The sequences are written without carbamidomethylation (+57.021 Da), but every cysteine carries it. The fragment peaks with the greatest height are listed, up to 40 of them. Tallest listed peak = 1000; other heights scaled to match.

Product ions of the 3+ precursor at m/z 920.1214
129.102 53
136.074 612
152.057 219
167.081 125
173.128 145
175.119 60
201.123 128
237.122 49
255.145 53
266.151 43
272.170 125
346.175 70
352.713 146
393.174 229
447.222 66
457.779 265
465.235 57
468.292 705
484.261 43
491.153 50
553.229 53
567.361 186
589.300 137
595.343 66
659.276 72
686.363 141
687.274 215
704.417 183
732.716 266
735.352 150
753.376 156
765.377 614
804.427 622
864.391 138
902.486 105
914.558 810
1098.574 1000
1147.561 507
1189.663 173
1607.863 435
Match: ISYTPPES(+79.97)PVPSYASSTPLHVPVPR [0.90]
Mass error: +0.3 ppm; Intensity explained: 73%; Bond coverage: 11 of 24; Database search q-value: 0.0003; Source protein: Transcription factor ETV6 (ETV6, P41212); Location: 15-39; Order taken from the database: I1-S2, Y3-T4, P5-S8, P9-V10, P11-A14, S15-T17, P18-L19, P22-V23
Assigned peaks:
| m/z | ion |
|---|---|
| 175.119 | y1+ |
| 272.170 | y2+ |
| 468.292 | y4+ |
| 567.361 | y5+ |
| 704.417 | y6+ |
| 352.713 | y6++ |
| 914.558 | y8+ |
| 457.779 | y8++ |
| 1189.663 | y11+ |
| 595.343 | y11++ |
| 1607.863 | y15+ |
| 804.427 | y15++ |
| 902.486 | y17++ |
| 1147.561 | y21++ |
| 201.123 | b2+ |
| 465.235 | b4+ |
| 255.145 | y2-NH3+ |
| 1098.574 | y21-H3PO4++ |
| 346.175 | b3-H2O+ |
| 447.222 | b4-H2O+ |
| 173.128 | a2+ |
| 491.153 | int(PPES(+79.97)) |
| 687.274 | int(PPES(+79.97)PV) |
| 136.074 | Imm-Y |

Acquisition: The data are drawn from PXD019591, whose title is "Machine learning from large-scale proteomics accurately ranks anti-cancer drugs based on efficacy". Material from Homo sapiens was analysed. enzyme=trypsin. Instrument: Q Exactive Plus.